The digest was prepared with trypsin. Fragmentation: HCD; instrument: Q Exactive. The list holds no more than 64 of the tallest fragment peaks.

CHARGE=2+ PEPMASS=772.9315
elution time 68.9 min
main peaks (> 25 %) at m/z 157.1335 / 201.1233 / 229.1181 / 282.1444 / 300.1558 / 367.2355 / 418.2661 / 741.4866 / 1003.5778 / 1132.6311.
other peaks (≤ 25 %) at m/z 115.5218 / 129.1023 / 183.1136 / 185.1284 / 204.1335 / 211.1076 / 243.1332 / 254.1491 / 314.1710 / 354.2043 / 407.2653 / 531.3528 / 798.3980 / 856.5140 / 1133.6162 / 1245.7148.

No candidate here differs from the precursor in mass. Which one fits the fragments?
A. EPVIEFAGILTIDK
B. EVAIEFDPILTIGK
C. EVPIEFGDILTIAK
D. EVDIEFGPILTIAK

Option B, EVAIEFDPILTIGK.

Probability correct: 99%
Marked peaks:
129.1023: y1-H2O
157.1335: AI-CO internal
185.1284: AI internal
201.1233: a2
204.1335: y2
211.1076: b2-H2O
229.1181: b2
243.1332: IE internal
282.1444: b3-H2O
300.1558: b3
314.1710: AIE internal
418.2661: y4
531.3528: y5
741.4866: y7
856.5140: y8
1003.5778: y9
1132.6311: y10
1245.7148: y11